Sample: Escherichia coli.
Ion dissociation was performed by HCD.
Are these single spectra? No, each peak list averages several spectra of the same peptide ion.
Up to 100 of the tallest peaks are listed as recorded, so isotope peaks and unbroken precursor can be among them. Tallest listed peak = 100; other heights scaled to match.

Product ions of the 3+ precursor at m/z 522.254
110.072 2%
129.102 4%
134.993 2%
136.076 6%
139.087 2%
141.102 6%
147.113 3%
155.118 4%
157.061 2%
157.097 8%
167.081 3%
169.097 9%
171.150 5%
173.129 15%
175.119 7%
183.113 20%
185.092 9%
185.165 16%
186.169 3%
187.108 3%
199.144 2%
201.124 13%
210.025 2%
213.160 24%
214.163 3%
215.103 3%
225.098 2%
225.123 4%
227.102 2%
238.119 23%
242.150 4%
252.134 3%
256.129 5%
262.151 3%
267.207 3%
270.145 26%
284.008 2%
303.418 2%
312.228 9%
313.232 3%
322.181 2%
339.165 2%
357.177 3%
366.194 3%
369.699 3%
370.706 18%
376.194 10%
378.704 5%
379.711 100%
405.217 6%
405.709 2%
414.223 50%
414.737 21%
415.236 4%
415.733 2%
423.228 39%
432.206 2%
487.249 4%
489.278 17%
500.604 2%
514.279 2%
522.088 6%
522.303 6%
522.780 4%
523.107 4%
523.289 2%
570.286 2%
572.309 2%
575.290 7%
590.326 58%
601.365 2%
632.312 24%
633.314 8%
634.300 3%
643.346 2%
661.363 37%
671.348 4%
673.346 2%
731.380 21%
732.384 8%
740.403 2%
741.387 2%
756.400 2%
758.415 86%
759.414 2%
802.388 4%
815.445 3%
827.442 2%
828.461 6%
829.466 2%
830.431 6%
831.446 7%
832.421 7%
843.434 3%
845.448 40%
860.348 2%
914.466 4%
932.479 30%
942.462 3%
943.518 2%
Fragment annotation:
110.072	immonium H
129.102	y1-H2O
136.076	immonium Y
147.113	y1
187.108	y3++
322.181	a3
487.249	y5
570.286	y6-CH4SO
643.346	a6
671.348	b6
Shortlist:
1. VYSHIAPYM[+15.9949]GGPEK | highly likely, 90%
Molecular formula: C71H105N17O21S; Source protein: Guanosine-inosine kinase (gsk, P0AEW6); Species: Escherichia coli; Residues the ladder does not order: V1-A6, P7-M9, P12-E13